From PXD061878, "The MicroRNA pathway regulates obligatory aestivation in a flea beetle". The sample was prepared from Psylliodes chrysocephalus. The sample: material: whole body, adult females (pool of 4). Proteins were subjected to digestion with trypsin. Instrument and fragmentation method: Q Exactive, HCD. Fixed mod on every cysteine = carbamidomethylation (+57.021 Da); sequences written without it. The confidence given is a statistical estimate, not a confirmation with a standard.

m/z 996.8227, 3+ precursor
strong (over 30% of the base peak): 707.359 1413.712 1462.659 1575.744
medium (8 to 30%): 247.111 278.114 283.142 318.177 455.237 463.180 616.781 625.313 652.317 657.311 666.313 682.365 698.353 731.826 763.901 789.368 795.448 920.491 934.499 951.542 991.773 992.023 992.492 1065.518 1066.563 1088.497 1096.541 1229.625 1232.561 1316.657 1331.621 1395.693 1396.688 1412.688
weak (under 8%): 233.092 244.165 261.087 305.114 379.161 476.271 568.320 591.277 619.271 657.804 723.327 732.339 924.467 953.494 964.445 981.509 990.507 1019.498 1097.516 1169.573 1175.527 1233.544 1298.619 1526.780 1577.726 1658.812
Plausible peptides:
1. YNTCLWLHSGVMLPSYDGVINLHGNK | near certain
Modified residues: only the fixed ones
Molecular formula: C134H202N36O38S2
Precursor error: +1.4 ppm
Share of listed intensity explained: 70%
Bonds covered: 17 of 25
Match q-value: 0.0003
Source protein: Uncharacterized protein (PSYICH_LOCUS1324, A0A9P0CIF9)
Position in protein: 69-94
Protein's organism: Psylliodes chrysocephalus
Residues the ladder does not order: Y1-N2, C4-H8, G18-V19, G24-K26
Assignments:
| m/z | ion |
|---|---|
| 261.087 | b2-NH3 |
| 278.114 | b2 |
| 318.177 | y3 |
| 379.161 | b3 |
| 455.237 | y4 |
| 463.180 | PSYD internal |
| 476.271 | y9 2+ |
| 568.320 | y5 |
| 616.781 | b10 2+ |
| 619.271 | PSYDGV internal |
| 657.311 | b11-H2O 2+ |
| 657.804 | b11-NH3 2+ |
| 666.313 | b11 2+ |
| 682.365 | y6 |
| 698.353 | y13-H2O 2+ |
| 707.359 | y13 2+ |
| 723.327 | b12-NH3 2+ |
| 763.901 | y14 2+ |
| 795.448 | y7 |
| 951.542 | y9 |
| 1066.563 | y10 |
| 1088.497 | b8 |
| 1097.516 | b19 2+ |
| 1175.527 | b9 |
| 1229.625 | y11 |
| 1232.561 | b10 |
| 1316.657 | y12 |
| 1331.621 | b11 |
| 1395.693 | y13-H2O |
| 1396.688 | y13-NH3 |
| 1413.712 | y13 |
| 1462.659 | b12 |
| 1575.744 | b13 |